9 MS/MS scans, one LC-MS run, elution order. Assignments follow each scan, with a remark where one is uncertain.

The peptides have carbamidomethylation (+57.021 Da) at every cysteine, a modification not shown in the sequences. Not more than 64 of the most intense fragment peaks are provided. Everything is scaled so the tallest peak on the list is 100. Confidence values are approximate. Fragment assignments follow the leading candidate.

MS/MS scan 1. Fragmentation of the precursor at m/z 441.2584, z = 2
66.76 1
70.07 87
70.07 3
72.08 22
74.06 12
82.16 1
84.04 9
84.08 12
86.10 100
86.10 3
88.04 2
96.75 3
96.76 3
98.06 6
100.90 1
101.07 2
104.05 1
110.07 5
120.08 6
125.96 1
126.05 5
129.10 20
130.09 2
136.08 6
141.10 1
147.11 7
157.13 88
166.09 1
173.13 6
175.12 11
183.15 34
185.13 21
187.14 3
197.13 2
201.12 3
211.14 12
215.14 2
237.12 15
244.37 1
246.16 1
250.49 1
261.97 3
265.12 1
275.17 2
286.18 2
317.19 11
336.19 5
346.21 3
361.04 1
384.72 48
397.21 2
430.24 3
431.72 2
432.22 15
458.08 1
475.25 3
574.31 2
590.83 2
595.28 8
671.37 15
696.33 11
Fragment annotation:
immonium P: 70.07
immonium V: 72.08
immonium E-H2O: 84.04
immonium K-NH3: 84.08
immonium L/I: 86.10
immonium Q: 101.07
y1-H2O+: 129.10
y1-NH3+: 130.09
y1+: 147.11
a2+: 183.15
internal PV: 197.13
b2+: 211.14
y2+: 275.17
y6++: 336.19
y3+: 346.21
y7++: 384.72
internal PVEA: 397.21
y4+: 475.25
y6+: 671.37
Ranked matches:
1) LPPVEAQK [0.99]
Modifications: none | Elemental formula: C40H68N10O12 | Order taken from the database: P3-V4
Probable second peptide in the scan: AITYDAAR [z=2] - y1+ 175.12, b2+ 185.13, y2+ 246.16, b3+ 286.18, y3+ 317.19, y4+ 432.22, y5+ 595.28, y6+ 696.33

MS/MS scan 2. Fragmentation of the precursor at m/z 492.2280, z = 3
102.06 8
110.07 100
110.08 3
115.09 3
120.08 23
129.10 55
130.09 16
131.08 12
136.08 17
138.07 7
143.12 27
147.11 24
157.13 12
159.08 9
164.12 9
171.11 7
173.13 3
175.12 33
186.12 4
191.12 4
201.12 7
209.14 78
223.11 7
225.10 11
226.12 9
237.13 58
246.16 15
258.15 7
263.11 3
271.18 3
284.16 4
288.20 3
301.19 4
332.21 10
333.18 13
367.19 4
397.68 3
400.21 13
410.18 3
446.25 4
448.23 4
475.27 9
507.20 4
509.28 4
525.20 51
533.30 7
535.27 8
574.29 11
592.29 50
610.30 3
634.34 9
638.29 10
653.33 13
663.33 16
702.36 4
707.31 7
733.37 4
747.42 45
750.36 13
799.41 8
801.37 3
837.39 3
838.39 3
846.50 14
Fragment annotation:
immonium H: 110.07
y1+: 175.12
b2+: 225.10
b5++: 263.11
y2-NH3+: 271.18
y2+: 288.20
b8-H2O++: 397.68
b4+: 410.18
y3+: 448.23
b5-H2O+: 507.20
b5+: 525.20
y4+: 535.27
y5+: 592.29
b6+: 638.29
y6+: 663.33
b7-H2O+: 707.31
y7+: 750.36
y8+: 837.39
Ranked matches:
1) HSGQDLSSAGSCLR [0.99]
Modifications: only the fixed ones | Elemental formula: C57H95N21O23S | Order taken from the database: H1-S2, G3-Q4
Probable second peptide in the scan: HVLTSLGEK [z=2] - y1+ 147.11, b2+ 237.13, y3+ 333.18, y5+ 533.30, y6+ 634.34, y7+ 747.42

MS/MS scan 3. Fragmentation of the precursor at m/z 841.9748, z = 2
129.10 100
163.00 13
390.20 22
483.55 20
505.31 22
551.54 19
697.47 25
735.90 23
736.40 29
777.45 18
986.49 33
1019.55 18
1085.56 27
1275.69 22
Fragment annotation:
y1-H2O+: 129.10
y3+: 390.20
b7+: 697.47
y15++: 735.90
y15++ 13C: 736.40
y10+: 986.49
y11+: 1085.56
Ranked matches:
1) VLKGTVVATGPGNVNEK [0.90]
Modifications: none | Elemental formula: C73H127N21O24 | Order taken from the database: V1-L2, K3-V6, A8-V14, N15-K17

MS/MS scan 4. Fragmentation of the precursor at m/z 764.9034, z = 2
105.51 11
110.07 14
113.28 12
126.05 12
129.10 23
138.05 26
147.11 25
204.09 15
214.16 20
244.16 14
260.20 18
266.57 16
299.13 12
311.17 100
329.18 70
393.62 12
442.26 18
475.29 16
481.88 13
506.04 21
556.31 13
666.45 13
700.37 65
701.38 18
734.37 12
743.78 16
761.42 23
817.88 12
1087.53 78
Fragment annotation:
y1-H2O+: 129.10
y1+: 147.11
b3-H2O+: 311.17
b3+: 329.18
b4+: 442.26
y6+: 761.42
y9+: 1087.53
Ranked matches:
1) VTQIPDNPPEYKK [0.90]
Modifications: none | Elemental formula: C69H109N17O22 | Order taken from the database: V1-Q3, P5-N7, P8-K12

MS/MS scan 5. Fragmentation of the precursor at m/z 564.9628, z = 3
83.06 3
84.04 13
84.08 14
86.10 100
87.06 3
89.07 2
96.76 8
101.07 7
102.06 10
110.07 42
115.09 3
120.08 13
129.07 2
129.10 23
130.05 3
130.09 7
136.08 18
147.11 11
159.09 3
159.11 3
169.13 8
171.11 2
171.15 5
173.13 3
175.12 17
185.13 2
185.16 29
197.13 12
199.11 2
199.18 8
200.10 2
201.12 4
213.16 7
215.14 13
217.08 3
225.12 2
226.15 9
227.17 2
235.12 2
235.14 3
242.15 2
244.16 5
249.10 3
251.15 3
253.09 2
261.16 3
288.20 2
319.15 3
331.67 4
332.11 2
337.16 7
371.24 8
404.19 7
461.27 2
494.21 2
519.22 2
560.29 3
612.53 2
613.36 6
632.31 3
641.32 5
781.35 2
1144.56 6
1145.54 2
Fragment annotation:
immonium E-H2O: 84.04
immonium L/I: 86.10
immonium Q: 101.07
immonium E: 102.06
immonium H: 110.07
internal PV-CO: 169.13
internal PT-CO: 171.11
y1+: 175.12
internal LA: 185.13
a2+: 185.16
internal PV: 197.13
internal PT: 199.11
internal AQ: 200.10
b2+: 213.16
internal HP: 235.12
internal SDE: 332.11
internal AQH: 337.16
y3+: 371.24
y5+: 613.36
y11-H2O++: 632.31
y11++: 641.32
y10+: 1144.56
Ranked matches:
1) VLAQHPTMSDELPVR [0.90]
Modifications: none | Elemental formula: C73H121N21O23S | Order taken from the database: V1-L2, A3-Q4, P6-D10, E11-L12, P13-V14

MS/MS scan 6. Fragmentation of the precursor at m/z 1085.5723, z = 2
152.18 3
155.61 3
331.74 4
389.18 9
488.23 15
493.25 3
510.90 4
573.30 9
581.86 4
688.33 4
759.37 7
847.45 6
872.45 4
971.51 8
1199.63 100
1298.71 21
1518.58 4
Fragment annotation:
internal PYQ: 389.18
internal PYQLA: 573.30
b6+: 688.33
b7+: 759.37
y8+: 847.45
b8+: 872.45
b9+: 971.51
y12+: 1199.63
y13+: 1298.71
Ranked matches:
1) DAPYQLAIVPPSAPNTTISSK [0.90]
Modifications: none | Elemental formula: C97H156N24O32 | Order taken from the database: D1-L6, P10-A13, P14-K21

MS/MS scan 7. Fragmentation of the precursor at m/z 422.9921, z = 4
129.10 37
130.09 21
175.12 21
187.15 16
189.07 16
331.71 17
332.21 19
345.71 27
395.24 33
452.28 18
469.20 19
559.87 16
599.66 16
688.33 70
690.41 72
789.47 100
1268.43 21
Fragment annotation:
y1-H2O+: 129.10
y1-NH3+: 130.09
b6++: 345.71
b7++: 395.24
y7+: 688.33
b6+: 690.41
b7+: 789.47
Ranked matches:
1) RPHLSVVLVGDNPASK [0.60]

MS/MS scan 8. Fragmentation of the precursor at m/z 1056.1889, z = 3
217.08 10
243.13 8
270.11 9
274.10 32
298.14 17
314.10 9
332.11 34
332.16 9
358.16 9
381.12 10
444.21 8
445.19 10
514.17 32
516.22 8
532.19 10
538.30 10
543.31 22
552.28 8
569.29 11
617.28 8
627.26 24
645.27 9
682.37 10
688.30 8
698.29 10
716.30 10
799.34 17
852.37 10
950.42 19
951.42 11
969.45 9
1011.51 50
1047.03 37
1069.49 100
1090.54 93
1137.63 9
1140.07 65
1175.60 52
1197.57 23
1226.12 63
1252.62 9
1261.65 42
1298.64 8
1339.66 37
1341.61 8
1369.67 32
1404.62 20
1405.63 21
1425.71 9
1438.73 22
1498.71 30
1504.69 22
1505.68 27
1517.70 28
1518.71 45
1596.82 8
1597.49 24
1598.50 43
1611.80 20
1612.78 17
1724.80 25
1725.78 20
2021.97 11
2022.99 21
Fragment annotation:
internal SE: 217.08
internal IE: 243.13
b3-H2O+: 270.11
internal APE: 298.14
internal SED-H2O: 314.10
internal SED: 332.11
y5-H2O++: 332.16
internal EDL: 358.16
internal SEDL: 445.19
b5-H2O+: 514.17
b5+: 532.19
y4+: 552.28
a6+: 617.28
b6-H2O+: 627.26
b6+: 645.27
b7-H2O+: 698.29
b7+: 716.30
b8-H2O+: 799.34
b10-H2O+: 969.45
y17++: 1011.51
y18++: 1047.03
y8+: 1069.49
y19++: 1090.54
y20++: 1140.07
y21++: 1175.60
y9+: 1197.57
y22++: 1226.12
y23-H2O++: 1252.62
y23++: 1261.65
y10+: 1298.64
y11+: 1369.67
y12+: 1498.71
y13+: 1611.80
Ranked matches:
1) EASEDLATAVSAPEAIIEATKPQYEEFTR [0.99]
Modifications: none | Elemental formula: C138H216N34O51 | Order taken from the database: E1-D5, P13-I16, P22-E25, E26-R29

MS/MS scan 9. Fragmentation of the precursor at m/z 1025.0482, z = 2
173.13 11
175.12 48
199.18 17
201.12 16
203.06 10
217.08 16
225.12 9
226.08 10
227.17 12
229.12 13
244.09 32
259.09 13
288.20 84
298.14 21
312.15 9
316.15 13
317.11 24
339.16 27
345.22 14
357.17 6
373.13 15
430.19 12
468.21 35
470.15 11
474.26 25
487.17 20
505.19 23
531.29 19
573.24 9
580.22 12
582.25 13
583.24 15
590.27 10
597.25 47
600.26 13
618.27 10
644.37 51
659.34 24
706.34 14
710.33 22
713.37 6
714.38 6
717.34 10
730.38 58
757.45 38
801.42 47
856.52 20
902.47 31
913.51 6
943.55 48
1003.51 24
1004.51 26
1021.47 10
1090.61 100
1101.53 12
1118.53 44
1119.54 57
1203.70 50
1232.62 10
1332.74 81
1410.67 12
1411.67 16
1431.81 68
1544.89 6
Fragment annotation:
y1+: 175.12
internal DI-CO: 201.12
internal DI: 229.12
internal SND: 317.11
y3+: 345.22
b4-NH3+: 373.13
internal SNDI: 430.19
y4+: 474.26
b5-H2O+: 487.17
b5+: 505.19
a6+: 590.27
b6-H2O+: 600.26
b6+: 618.27
y6+: 644.37
b7+: 717.34
y7+: 757.45
y8+: 856.52
y9+: 943.55
y10+: 1090.61
y11+: 1203.70
y12+: 1332.74
y13+: 1431.81
y14+: 1544.89
Ranked matches:
1) STSNDIVEIFSVLGIEAVR [0.99]
Modifications: none | Elemental formula: C90H149N23O31 | Order taken from the database: S1-D5, G14-I15, A17-V18

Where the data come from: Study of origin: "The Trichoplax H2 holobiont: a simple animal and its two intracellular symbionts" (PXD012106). Organism of origin: Trichoplax sp. H2. Metaproteomics of whole Trichoplax H2 animals hosting two intracellular bacterial symbionts. Pooled samples of 10 or 30 individuals were analysed to characterise symbiont physiology. No experimental contrast between conditions is designed. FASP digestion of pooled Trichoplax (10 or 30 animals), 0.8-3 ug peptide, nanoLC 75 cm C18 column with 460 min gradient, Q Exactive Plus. Conditions of this sample: material: whole animals. Proteins were digested with trypsin. How were the ions fragmented? By HCD.